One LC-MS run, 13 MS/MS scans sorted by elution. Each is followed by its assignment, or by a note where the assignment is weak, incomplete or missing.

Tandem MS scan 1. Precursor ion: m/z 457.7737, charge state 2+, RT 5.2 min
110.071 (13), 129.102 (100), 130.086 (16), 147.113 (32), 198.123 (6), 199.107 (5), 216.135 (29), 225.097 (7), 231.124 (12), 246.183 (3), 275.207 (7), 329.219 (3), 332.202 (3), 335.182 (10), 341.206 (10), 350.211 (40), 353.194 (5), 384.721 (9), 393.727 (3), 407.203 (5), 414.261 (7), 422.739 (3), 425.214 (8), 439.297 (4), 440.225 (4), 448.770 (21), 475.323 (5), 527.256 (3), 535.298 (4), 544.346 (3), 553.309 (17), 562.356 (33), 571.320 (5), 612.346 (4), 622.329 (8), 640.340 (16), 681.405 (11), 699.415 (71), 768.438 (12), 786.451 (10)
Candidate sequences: no peptide assigned

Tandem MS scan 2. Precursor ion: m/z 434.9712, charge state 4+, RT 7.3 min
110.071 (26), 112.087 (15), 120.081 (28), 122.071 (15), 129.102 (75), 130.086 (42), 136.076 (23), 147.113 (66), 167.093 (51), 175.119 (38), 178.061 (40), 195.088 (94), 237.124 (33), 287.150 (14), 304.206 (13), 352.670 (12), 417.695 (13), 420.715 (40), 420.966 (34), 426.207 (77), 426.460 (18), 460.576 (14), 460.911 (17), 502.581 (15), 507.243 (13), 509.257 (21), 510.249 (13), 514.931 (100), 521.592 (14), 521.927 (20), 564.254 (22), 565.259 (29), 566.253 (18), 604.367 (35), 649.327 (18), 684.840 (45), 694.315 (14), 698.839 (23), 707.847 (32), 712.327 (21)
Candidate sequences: not identified

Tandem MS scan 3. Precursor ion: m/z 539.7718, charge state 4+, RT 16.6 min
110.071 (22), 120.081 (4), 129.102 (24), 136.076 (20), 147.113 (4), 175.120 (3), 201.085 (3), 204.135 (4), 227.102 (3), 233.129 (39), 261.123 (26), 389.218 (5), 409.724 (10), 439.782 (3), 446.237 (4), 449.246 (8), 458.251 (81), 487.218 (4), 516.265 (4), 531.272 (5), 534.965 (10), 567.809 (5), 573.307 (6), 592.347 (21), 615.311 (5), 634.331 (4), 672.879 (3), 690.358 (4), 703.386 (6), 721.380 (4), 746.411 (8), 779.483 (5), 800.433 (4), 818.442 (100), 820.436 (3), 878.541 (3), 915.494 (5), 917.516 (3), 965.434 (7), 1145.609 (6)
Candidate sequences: unassigned

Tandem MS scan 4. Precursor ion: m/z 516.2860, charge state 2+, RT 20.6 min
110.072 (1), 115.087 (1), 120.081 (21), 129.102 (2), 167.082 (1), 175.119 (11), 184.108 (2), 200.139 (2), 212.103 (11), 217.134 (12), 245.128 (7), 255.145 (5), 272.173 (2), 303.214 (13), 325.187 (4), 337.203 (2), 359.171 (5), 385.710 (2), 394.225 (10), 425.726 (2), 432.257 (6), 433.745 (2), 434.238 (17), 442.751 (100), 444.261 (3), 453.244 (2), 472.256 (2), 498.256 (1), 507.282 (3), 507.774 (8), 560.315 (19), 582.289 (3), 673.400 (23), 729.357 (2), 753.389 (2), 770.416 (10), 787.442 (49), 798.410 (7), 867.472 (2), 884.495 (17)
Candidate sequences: unidentified

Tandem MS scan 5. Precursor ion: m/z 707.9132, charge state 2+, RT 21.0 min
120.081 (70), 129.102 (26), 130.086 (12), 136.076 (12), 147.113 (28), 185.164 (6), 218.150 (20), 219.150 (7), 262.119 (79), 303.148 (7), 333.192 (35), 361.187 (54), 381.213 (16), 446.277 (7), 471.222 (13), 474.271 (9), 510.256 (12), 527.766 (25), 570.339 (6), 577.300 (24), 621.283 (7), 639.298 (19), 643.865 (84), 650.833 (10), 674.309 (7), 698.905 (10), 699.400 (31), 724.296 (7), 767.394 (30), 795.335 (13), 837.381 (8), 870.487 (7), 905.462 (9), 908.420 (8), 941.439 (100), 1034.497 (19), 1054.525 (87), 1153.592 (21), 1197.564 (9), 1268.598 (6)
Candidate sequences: no reliable match

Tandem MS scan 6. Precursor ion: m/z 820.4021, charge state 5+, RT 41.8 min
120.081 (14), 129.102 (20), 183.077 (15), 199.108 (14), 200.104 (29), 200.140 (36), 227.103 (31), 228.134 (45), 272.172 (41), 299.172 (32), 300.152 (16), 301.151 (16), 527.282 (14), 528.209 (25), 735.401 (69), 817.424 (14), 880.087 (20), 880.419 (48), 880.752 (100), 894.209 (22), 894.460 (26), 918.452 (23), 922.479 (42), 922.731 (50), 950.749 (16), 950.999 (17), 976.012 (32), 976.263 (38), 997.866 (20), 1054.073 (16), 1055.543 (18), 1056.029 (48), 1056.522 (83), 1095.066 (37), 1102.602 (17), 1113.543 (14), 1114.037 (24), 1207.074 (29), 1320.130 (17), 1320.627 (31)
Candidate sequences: unknown

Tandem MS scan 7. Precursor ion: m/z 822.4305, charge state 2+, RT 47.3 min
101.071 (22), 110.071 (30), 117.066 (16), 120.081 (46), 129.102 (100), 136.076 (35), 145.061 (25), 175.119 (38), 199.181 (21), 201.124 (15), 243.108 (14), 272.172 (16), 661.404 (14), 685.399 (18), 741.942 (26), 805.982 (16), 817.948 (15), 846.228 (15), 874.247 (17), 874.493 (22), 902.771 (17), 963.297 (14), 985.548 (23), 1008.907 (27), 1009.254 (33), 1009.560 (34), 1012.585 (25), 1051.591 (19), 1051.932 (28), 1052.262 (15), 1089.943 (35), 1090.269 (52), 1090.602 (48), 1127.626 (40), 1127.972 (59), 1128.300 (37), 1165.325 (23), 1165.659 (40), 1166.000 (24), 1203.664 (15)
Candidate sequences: unidentified

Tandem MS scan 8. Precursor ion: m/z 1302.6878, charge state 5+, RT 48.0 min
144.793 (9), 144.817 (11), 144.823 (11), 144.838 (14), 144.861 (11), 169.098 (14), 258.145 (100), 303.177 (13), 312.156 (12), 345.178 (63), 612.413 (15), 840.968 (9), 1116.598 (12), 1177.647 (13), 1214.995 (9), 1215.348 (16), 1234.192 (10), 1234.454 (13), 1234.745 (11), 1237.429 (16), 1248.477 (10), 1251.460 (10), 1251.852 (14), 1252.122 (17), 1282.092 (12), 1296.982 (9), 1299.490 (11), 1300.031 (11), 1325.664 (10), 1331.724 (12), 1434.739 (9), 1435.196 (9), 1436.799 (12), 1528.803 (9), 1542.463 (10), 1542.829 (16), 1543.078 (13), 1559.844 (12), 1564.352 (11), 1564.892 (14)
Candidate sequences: no reliable match

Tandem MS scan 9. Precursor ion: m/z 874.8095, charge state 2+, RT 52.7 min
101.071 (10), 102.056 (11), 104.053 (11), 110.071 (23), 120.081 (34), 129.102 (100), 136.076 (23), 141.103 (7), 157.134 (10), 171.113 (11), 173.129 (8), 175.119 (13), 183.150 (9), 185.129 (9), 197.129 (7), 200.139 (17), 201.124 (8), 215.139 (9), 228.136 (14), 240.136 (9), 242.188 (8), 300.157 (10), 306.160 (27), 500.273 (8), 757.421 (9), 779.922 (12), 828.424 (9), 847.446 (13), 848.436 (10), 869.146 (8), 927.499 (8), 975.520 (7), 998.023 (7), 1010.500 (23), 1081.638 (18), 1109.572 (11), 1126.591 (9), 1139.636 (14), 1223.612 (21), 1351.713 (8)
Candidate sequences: no confident match
Several fragments fit a peptide of similar m/z: ELKEKFPDAVLKNVYEILADMR (3+), giving y1 (175.119), y2 (306.160), b4 (500.273), y8 (1010.500), y9 (1109.572), y10 (1223.612), y11 (1351.713)

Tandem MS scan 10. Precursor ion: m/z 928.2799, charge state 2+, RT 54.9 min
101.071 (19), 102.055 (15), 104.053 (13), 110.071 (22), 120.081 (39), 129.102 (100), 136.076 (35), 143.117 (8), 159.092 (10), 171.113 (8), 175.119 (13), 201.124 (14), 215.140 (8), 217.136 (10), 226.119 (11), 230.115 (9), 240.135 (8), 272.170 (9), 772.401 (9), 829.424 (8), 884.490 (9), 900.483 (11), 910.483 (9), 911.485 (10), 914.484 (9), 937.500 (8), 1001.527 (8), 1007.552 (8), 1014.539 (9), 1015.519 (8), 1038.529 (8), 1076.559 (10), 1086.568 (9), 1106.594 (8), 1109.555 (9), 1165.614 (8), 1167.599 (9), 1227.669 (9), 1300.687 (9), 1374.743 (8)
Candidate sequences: none found

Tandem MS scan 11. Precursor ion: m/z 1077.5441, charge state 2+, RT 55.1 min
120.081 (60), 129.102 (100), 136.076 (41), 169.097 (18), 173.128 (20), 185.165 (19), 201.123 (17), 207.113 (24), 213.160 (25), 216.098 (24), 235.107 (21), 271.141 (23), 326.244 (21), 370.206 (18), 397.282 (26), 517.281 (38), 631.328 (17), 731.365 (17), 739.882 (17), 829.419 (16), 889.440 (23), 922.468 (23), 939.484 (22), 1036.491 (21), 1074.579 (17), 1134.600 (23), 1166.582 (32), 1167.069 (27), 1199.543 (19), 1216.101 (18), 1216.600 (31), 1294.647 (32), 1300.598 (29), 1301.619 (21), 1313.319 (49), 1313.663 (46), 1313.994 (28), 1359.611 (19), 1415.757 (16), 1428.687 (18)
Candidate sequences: no reliable match

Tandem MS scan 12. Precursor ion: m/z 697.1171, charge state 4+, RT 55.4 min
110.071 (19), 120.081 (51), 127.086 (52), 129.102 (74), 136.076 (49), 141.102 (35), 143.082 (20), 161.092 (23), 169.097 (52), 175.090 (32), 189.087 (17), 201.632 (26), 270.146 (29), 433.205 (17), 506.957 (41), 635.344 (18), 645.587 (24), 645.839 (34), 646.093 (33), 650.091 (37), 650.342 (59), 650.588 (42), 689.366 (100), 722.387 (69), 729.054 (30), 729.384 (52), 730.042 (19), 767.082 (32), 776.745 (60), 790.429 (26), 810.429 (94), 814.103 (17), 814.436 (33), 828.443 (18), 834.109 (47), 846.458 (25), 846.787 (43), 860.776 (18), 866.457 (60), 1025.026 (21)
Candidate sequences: none found

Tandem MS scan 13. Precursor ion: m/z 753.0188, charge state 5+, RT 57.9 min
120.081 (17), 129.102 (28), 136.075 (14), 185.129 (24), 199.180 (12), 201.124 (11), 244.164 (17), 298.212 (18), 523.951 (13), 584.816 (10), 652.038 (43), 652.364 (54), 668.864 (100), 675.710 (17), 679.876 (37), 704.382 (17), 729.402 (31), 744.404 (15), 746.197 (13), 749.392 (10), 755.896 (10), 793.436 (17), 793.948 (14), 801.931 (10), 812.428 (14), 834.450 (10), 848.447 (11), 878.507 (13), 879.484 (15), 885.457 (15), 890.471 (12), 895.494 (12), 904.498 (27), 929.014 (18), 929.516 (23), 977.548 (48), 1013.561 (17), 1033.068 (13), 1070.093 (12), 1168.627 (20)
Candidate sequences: unassigned

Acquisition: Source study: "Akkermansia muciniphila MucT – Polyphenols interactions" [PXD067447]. Source organism: Akkermansia muciniphila ATCC BAA-835. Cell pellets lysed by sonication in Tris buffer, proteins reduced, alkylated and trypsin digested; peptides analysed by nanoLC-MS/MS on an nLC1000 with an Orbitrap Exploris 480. The sample: strain: MucT (ATCC BAA-835); material: cells; medium: basal medium; treatment: vehicle control; time: 12 h. The proteins underwent trypsin digestion. The fragmentation method was HCD, and the measurements were made on Orbitrap Exploris 480.